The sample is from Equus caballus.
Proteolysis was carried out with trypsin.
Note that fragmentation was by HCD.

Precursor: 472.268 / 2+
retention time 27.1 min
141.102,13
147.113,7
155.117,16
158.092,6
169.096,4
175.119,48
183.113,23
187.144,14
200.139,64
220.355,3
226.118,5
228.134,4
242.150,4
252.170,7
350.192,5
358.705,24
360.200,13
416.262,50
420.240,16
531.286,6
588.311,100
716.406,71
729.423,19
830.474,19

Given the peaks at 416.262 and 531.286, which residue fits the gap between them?
The peaks are 115.024 apart, matching aspartate (D) with residue mass 115.027.

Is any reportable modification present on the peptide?
No modifications to list.

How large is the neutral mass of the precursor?
It comes to 942.521 Da, via (m/z − 1.00728) × 2.

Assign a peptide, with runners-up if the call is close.
1. NLKGDLQR	0.99

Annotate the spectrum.
175.119	y1+ +R
416.262	y3+ +LQ
531.286	y4+ +D
588.311	y5+ +G
716.406	y6+ +K
358.705	y6++
228.134	b2+ +NL
158.092	y1-NH3+
350.192	y6-NH3++
200.139	a2+
242.150	internal-LQ

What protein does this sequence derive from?
26S proteasome non-ATPase regulatory subunit 5 (PSMD5, F7BBH3), residues 84 to 91.